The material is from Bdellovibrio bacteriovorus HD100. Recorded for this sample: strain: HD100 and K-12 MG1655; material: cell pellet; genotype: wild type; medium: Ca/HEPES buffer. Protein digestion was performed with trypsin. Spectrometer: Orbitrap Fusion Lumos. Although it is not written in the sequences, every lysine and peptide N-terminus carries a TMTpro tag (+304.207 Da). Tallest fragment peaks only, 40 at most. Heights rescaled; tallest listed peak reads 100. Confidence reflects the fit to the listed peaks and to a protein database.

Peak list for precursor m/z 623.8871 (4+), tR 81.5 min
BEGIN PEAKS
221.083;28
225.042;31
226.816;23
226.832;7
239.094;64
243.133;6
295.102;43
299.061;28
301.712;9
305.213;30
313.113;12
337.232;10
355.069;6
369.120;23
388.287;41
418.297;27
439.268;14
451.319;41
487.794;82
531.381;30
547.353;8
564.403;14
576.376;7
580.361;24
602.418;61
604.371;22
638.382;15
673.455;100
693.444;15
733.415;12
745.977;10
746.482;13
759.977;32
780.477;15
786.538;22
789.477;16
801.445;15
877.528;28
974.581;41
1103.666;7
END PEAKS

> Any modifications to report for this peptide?
No, there is none to report.

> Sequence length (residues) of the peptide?
A total of 15 residues.

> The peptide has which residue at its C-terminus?
It is lysine (K).

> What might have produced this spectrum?
1. LIAALEGNKPPSLEK, probability 0.99

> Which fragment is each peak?
243.13 LE internal; 305.21 cleaved tag; 418.30 b1; 439.27 y5^2; 451.32 y1; 487.79 y6^2; 531.38 b2; 547.35 NK internal; 580.36 y2; 602.42 b3; 604.37 GNK internal; 673.46 b4; 693.44 y3; 733.42 EGNK internal; 759.98 b9^2; 780.48 y4; 786.54 b5; 789.48 y9^2; 877.53 y5; 974.58 y6

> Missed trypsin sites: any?
There are none.

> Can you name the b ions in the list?
b1, b2, b3, b4, b5 and b9.